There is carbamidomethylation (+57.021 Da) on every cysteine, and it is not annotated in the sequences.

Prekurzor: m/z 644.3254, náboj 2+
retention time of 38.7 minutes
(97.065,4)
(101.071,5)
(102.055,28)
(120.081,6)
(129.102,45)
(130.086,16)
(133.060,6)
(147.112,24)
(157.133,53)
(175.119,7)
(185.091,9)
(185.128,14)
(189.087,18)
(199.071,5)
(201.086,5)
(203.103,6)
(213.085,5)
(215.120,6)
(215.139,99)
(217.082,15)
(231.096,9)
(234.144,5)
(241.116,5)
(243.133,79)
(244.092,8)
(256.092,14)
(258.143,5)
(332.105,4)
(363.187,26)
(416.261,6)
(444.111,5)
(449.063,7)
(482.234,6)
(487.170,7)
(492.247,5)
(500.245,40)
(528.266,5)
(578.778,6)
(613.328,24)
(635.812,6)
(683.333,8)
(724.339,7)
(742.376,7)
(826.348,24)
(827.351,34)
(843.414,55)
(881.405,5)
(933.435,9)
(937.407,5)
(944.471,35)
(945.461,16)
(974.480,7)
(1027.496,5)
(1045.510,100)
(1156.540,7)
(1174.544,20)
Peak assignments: 147.112 (y1) | 363.187 (y3) | 500.245 (y4) | 613.328 (y5) | 742.376 (y6) | 843.414 (y7) | 944.471 (y8) | 1045.510 (y9) | 1174.544 (y10) | 243.133 (b2) | 129.102 (y1-H2O) | 130.086 (y1-NH3) | 258.143 (y2-H2O) | 482.234 (y4-H2O) | 1027.496 (y9-H2O) | 1156.540 (y10-H2O) | 578.778 (y10-H2O^2+) | 528.266 (b5-H2O) | 215.139 (a2) | 635.812 (precursor-NH3^2+) | 185.091 (int(TT-H2O)) | 189.087 (int(SE-CO)) | 199.071 (int(SE-H2O)) | 203.103 (int(TT)) | 213.085 (int(ET-H2O)) | 217.082 (int(SE)) | 231.096 (int(ET)) | 102.055 (imm E)
Potential peptides: {"IETTTEIHSEK": "99%"}
PTMs: none; Formula: C54H90N14O22; Theoretical neutral mass: 1286.6354 Da; Share of listed intensity explained: 71%; Bond coverage: 9 of 10; Order not fixed by the main ion series: S9-E10

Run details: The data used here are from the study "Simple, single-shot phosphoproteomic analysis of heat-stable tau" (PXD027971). Species in the dataset: Macaca mulatta and Rattus norvegicus. Recorded for this sample: material: dorsolateral prefrontal cortex; time: 19.5 years of age; age group: aged, low tau phosphorylation; extract: heat-stable fraction, total lysate (unenriched). Digestion protease: trypsin. Instrument used: Q Exactive.